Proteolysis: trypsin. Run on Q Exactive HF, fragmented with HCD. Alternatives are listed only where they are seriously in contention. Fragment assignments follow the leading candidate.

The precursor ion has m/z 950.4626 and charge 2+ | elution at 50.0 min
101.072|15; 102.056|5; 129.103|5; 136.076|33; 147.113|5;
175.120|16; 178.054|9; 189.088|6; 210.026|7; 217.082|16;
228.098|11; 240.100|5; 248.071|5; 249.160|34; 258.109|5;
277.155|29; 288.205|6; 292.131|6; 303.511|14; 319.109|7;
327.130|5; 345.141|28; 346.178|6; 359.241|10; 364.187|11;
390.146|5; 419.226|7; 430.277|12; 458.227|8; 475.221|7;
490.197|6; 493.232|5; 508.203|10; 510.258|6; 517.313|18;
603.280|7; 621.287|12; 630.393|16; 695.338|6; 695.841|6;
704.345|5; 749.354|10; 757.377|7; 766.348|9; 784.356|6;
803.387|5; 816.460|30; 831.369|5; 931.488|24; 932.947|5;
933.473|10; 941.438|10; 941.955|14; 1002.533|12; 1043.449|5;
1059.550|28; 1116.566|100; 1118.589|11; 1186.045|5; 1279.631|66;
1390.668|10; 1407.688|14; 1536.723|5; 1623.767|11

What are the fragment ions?
175.120 y1
288.205 y2
359.241 y3
430.277 y4
517.313 y5
630.393 y6
816.460 y8
931.488 y9
1002.533 y10
1059.550 y11
1116.566 y12
1279.631 y13
1407.688 y14
704.345 y14++
1536.723 y15
1623.767 y16
277.155 b2
364.187 b3
493.232 b4
621.287 b5
784.356 b6
1390.668 y14-NH3
695.338 y14-H2O++
695.841 y14-NH3++
803.387 y16-H2O++
346.178 b3-H2O
475.221 b4-H2O
603.280 b5-H2O
766.348 b6-H2O
249.160 a2
941.955 precursor-NH3++
189.088 int(SE-CO)
217.082 int(SE)
240.100 int(EQ-H2O)
258.109 int(EQ)
292.131 int(QY)
327.130 int(SEQ-H2O)
345.141 int(SEQ)
458.227 int(LSEQ)
508.203 int(SEQY)
101.072 imm. Q
102.056 imm. E
136.076 imm. Y

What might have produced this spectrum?
YLSEQYGGADGELSAALR
Conf.: 0.99

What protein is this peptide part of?
Manganese catalase family protein (KB449_07490, A0ABT6TG38, Cohnella hashimotonis), residues 24 to 41.